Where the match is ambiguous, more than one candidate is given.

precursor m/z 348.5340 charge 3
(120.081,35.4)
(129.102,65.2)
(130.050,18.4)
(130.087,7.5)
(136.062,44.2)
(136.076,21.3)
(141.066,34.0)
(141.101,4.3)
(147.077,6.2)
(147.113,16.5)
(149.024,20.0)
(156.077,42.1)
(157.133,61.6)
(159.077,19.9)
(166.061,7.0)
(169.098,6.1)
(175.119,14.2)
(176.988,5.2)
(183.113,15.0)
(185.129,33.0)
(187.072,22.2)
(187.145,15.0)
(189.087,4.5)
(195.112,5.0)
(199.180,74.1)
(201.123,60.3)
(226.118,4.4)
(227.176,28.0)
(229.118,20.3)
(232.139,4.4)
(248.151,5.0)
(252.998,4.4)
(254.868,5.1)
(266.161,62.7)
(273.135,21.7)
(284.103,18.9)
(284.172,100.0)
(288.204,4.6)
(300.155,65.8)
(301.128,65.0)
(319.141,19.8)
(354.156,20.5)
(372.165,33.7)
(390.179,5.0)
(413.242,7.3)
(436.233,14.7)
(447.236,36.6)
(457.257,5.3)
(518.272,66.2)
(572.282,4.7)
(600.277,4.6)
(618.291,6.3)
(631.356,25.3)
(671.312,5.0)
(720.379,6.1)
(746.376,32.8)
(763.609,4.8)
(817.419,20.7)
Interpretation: ILADIAYHK
Posterior probability: 0.99
Other possibilities: -
Modified residues: none | Formula: C49H78N12O13 | Monoisotopic mass: 1042.5811 Da | Share of listed intensity explained: 48% | Bonds covered: 7 of 8 | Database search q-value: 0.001 | Measured neutral mass: 1042.580 Da | Stretches of unproven order: none
Assigned peaks:
m/z 284.172: y2
m/z 199.180: a2
m/z 518.272: y4
m/z 300.155: int. LAD
m/z 129.102: y1-H2O
m/z 266.161: y2-H2O
m/z 447.236: y3
m/z 372.165: int. AYH
m/z 746.376: y6
m/z 227.176: b2
m/z 631.356: y5
m/z 136.076: imm(Y)
m/z 817.419: y7
m/z 147.113: y1
m/z 130.087: y1-NH3
m/z 413.242: b4

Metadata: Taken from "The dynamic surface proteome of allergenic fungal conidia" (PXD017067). Conditions of this sample: organism: Alternaria alternata; material: resting conidia. Protein cleavage by trypsin. Mass spectrometer: Q Exactive.